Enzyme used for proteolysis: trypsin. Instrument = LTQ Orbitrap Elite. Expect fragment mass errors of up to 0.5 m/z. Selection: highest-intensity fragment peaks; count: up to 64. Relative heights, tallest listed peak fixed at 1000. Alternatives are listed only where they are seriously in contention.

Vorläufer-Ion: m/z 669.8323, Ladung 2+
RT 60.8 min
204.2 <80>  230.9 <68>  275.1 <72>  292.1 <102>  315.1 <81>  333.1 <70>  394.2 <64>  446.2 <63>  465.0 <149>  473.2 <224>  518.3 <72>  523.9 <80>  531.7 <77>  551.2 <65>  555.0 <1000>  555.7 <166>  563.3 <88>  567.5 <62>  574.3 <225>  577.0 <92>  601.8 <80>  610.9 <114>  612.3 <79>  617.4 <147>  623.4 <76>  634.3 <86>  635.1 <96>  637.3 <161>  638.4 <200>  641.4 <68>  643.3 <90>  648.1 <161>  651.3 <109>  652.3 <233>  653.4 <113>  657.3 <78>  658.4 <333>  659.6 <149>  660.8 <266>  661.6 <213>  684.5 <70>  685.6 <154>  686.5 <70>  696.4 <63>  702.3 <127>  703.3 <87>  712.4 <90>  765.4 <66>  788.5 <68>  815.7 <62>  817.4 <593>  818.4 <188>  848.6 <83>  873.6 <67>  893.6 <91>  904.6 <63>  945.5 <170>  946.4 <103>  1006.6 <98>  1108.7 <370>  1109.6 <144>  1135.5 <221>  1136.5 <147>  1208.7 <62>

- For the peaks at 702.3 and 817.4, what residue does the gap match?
  The spacing comes out at 115.1. That corresponds to aspartate (D), residue mass 115.0.

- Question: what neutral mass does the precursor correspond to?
  Multiplying (m/z − 1.00728) by 2 gives a neutral mass of 1337.650 Da.

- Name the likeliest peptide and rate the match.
  TEYKDQGAIEGK [high]

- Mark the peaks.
  m/z 204.2: y2
m/z 315.1: y3-18
m/z 333.1: y3
m/z 394.2: b3
m/z 446.2: y4
m/z 555.0: y10^2
m/z 574.3: y6
m/z 637.3: b5
m/z 660.8: precursor-18^2
m/z 684.5: y7-18
m/z 702.3: y7
m/z 765.4: b6
m/z 817.4: y8
m/z 818.4: y8 13C
m/z 945.5: y9
m/z 946.4: y9 13C
m/z 1006.6: b9
m/z 1108.7: y10
m/z 1109.6: y10 13C
m/z 1135.5: b10
m/z 1136.5: b10 13C

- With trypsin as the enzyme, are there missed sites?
  It contains 1, located after K4.

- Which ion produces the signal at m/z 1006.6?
  Assignment for m/z 1006.6: b9, i.e. the first 9 residues (TEYKDQGAI), charge 1+.

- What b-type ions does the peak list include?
  b3, b5, b6, b9 and b10.